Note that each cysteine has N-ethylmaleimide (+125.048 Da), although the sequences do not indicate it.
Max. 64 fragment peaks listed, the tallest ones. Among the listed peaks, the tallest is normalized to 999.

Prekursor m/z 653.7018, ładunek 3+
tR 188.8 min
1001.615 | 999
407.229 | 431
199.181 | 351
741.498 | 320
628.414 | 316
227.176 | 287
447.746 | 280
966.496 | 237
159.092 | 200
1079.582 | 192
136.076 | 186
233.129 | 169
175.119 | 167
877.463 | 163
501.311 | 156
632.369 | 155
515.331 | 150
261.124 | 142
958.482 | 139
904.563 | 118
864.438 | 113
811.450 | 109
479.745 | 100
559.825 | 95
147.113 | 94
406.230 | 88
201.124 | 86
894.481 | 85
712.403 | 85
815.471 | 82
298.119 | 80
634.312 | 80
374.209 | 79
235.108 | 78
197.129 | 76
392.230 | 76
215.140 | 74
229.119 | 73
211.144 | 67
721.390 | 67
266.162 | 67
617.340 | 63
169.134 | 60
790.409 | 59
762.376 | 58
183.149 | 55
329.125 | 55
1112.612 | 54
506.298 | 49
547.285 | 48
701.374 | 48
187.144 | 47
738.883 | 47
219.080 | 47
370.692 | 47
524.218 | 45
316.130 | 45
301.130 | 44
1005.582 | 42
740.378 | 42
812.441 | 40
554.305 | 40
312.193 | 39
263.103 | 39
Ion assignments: y1 175.12; y4 515.33; y5 628.41; y6 741.50; y7 904.56; y8 1001.62; y8^2 501.31; b2 266.16; b7 811.45; b7^2 406.23; b8 958.48; b8^2 479.75; b8-CH4SO 894.48; prec-CH4SO^3 632.37; PYL internal 374.21; imm Y 136.08
Hits:
1) HKIVDFAM(ox)PYLIQVLR | 0.99
PTMs: oxidation on M8
Error: +1.2 ppm
Bonds covered: 8 of 15
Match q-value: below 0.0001

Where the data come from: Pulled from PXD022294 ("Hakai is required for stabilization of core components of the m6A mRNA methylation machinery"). The sample comes from Drosophila melanogaster. Sample details: strain: S2R+; material: cells; genotype: control knockdown (lacZ dsRNA). Proteolytic enzyme: trypsin. For these measurements the instrument was Q Exactive Plus and fragmentation was done by HCD.